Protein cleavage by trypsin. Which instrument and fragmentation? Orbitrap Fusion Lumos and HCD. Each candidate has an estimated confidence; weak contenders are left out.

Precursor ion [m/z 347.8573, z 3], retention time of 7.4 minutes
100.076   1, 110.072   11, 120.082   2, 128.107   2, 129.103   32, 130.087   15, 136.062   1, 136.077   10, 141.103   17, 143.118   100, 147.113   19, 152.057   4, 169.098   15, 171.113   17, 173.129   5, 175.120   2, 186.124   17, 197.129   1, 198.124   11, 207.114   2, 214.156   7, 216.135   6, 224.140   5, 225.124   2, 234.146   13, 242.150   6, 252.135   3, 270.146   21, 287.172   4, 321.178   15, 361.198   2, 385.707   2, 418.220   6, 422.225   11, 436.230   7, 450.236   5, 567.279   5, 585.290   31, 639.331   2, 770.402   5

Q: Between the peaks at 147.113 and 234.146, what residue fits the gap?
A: A gap of 87.033 fits serine (S), residue mass 87.032.

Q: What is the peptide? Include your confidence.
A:
* AVTK(cam)YTSSK, good

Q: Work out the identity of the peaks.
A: 143.118 a2; 129.103 y1-18; 585.290 y5; 147.113 y1; 171.113 b2; 321.178 y3; 130.087 y1-17; 234.146 y2; 422.225 y4; 136.077 immonium Y; 436.230 y7^2; 216.135 y2-18; 450.236 int TK(cam)Y; 770.402 y6; 567.279 y5-18; 287.172 int TK(cam); 385.707 y6^2; 361.198 b6^2